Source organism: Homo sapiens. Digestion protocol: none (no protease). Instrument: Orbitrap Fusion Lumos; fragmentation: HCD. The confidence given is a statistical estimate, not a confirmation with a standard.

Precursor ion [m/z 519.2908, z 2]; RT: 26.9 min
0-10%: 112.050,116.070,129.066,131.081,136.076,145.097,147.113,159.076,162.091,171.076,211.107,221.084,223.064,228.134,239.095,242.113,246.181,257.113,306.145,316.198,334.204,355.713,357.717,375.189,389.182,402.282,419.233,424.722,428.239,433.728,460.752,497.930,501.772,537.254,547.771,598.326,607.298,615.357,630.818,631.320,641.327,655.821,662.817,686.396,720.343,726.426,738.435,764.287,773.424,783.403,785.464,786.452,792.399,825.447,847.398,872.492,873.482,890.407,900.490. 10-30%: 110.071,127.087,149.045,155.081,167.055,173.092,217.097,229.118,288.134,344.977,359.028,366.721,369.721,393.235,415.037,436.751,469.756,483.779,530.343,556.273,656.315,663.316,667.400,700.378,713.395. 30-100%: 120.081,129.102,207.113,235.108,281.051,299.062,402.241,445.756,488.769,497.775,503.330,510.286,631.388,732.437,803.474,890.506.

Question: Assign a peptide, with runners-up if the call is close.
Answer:
#1 FSATQTRKV [0.99]

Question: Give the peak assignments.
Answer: 246.181 y2 +KV, 402.282 y3 +R, 503.330 y4 +T, 631.388 y5 +Q, 316.198 y5 2+, 732.437 y6 +T, 366.721 y6 2+, 803.474 y7 +A, 402.241 y7 2+, 890.506 y8 +S, 445.756 y8 2+, 235.108 b2 +FS, 306.145 b3 +A, 792.399 b7, 460.752 b8 2+ +K, 357.717 y6-H2O 2+, 785.464 y7-H2O, 786.452 y7-NH3, 393.235 y7-H2O 2+, 872.492 y8-H2O, 873.482 y8-NH3, 436.751 y8-H2O 2+, 217.097 b2-H2O, 288.134 b3-H2O, 389.182 b4-H2O, 207.113 a2, 510.286 parent-H2O 2+, 131.081 int(SA-CO), 145.097 int(AT-CO), 155.081 int(AT-H2O), 159.076 int(SA), 173.092 int(AT), 120.081 immonium F

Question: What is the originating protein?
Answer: ATP-dependent RNA helicase DDX18 (DDX18, Q9NVP1), residues 363 to 371.

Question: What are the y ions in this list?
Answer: y2, y3, y4, y5, y6, y7 and y8.